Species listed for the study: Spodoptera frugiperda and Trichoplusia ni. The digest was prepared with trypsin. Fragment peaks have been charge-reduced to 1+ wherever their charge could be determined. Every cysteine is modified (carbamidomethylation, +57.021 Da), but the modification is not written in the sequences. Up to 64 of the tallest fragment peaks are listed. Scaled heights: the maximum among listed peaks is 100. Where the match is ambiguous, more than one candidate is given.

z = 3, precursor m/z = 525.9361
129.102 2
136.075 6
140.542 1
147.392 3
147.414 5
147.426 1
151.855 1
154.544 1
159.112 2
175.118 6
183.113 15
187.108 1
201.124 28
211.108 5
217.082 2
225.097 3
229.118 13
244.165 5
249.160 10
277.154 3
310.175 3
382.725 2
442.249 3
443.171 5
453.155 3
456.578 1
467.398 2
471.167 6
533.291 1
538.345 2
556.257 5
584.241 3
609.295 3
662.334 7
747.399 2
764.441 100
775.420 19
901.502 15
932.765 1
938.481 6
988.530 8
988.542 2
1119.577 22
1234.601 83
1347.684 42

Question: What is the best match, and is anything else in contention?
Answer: EVIDMSHPELLHR, probability 0.99

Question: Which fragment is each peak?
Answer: y1 +R 175.118, y4 +LLH 538.345, y6 +PE 764.441, y6 2+ 382.725, y7 +H 901.502, y8 +S 988.530, y9 +M 1119.577, y10 +D 1234.601, y11 +I 1347.684, b2 +EV 229.118, y7-H2O 2+ 442.249, y10-NH3 2+ 609.295, b2-H2O 211.108, a2 201.124, int. SH 225.097, int. DMSH 471.167

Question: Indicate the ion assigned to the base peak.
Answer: m/z 764.441 corresponds to y6, i.e. the last 6 residues (PELLHR), charge 1+.

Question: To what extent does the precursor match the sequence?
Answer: m/z calculated: 525.9364. Resulting error: -0.7 ppm.

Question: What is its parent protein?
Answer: Alpha-1,3-mannosyl-glycoprotein 2-beta-N-acetylglucosaminyltransferase (LOC113504095, A0A7E5WML8, Trichoplusia ni), residues 246 to 258.